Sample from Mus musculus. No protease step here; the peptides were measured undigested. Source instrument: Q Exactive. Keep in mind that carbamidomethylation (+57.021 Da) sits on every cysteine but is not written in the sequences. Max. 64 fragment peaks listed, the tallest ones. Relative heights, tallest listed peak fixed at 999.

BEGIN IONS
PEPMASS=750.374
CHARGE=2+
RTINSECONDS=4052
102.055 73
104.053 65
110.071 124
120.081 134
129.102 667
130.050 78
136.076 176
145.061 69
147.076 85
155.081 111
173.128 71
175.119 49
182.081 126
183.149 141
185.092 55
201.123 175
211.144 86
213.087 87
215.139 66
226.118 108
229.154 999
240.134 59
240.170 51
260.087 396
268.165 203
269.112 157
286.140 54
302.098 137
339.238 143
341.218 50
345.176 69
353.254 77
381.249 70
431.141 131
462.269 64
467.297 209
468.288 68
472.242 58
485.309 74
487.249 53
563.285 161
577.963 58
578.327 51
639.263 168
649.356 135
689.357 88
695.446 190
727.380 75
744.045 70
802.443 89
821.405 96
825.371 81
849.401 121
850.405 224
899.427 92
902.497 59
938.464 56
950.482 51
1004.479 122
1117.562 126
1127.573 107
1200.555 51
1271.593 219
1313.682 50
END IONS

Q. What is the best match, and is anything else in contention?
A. SGDLGDMEPLKGAPL - 0.99

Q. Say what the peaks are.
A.
mz,ion
102.06,E immonium
104.05,M immonium
145.06,b2
211.14,y2-H2O
226.12,internal-GAP
229.15,y2
260.09,b3
286.14,internal-GDL
339.24,internal-PLK
467.30,internal-PLKGA
485.31,y5
695.45,y7
1127.57,y11
1200.56,b12
1271.59,b13

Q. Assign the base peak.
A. The ion y2 gives the peak at m/z 229.154; it corresponds to the last 2 residues (PL), charge 1+.

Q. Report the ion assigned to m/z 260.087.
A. Assignment for m/z 260.087: b3, i.e. the first 3 residues (SGD), charge 1+.

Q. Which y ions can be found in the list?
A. y2, y5, y7 and y11.